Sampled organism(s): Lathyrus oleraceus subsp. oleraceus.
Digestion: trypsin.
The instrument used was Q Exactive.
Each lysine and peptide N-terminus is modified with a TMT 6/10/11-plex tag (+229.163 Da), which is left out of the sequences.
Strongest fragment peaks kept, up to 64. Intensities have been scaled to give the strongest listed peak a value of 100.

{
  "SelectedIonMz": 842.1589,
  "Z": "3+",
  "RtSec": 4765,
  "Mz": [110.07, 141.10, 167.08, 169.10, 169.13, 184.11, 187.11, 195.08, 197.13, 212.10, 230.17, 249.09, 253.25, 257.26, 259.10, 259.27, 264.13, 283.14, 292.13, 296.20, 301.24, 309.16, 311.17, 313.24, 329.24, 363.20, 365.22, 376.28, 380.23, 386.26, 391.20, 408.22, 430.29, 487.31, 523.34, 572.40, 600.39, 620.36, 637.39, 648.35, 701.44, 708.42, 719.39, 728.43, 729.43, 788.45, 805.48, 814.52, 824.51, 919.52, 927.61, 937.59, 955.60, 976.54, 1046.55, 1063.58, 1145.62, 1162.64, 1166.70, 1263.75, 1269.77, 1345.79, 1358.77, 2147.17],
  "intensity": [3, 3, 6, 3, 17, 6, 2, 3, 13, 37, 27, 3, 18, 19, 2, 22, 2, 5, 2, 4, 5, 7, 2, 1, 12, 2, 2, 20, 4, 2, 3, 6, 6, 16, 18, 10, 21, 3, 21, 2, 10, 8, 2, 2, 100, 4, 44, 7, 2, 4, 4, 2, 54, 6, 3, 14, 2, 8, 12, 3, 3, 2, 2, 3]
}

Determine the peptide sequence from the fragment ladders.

Precursor m/z 842.1589 at 3+ works out to 2523.455 Da neutral mass.

Beginning at water plus a proton (19.018), read the y ions from the C-terminus:
y1 376.28: +357.26 = K(+229.16)
y2 523.34: +147.06 = F
y3 637.39: +114.05 = N
y4 708.42: +71.03 = A
y5 805.48: +97.06 = P
y6 919.52: +114.04 = N
y7 976.54: +57.02 = G
y8 1063.58: +87.04 = S
y9 1162.64: +99.06 = V
y11 1358.77: +196.13 = tentatively P + V, order unknown
Difference between MH+ and the last y ion: 1165.69 = residues left unassigned

b series from the N-terminal end, starting value H+ (1.007):
b1 329.24: +328.23 = V with the terminal +229.16
b2 430.29: +101.05 = T
b3 487.31: +57.02 = G
b4 600.39: +113.08 = L/I
b5 729.43: +129.04 = E
b7 955.60: +226.17 = tentatively L/I + L/I
b9 1166.70: +211.10 = tentatively N + P, order unknown
b10 1263.75: +97.05 = P

From b 1263.75, y 1162.64 and the neutral mass: 99.08 = V

Together the steps give VTGLE[226.17 Da][211.10 Da]PVVSGNPANFK, with each open stretch written as its mass. Each L may be isoleucine.

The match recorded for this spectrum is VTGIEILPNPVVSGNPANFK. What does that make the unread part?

IL weighs 226.168, for the gap of 226.17.
PN weighs 211.096, for the gap of 211.10.
Peptide mass: 2523.447 Da (calculated).

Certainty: very high, 99%
What each peak is:
141.10: internal PA-28
169.10: internal PA
169.13: internal PV-28
184.11: internal PN-28
187.11: internal VS
197.13: internal PV
212.10: internal PN
230.17: cleaved tag
259.10: internal SGN
283.14: internal NPA
296.20: internal PVV
301.24: a(1)
309.16: internal PNP
311.17: internal NPV
329.24: b(1)
376.28: y(1)
408.22: internal PNPV
430.29: b(2)
487.31: b(3)
523.34: y(2)
572.40: a(4)
600.39: b(4)
620.36: y(3)-17
637.39: y(3)
701.44: a(5)
708.42: y(4)
729.43: b(5)
788.45: y(5)-17
805.48: y(5)
824.51: b(6)-18
919.52: y(6)
927.61: a(7)
937.59: b(7)-18
955.60: b(7)
976.54: y(7)
1046.55: y(8)-17
1063.58: y(8)
1145.62: y(9)-17
1162.64: y(9)
1166.70: b(9)
1263.75: b(10)
1345.79: b(11)-17
1358.77: y(11)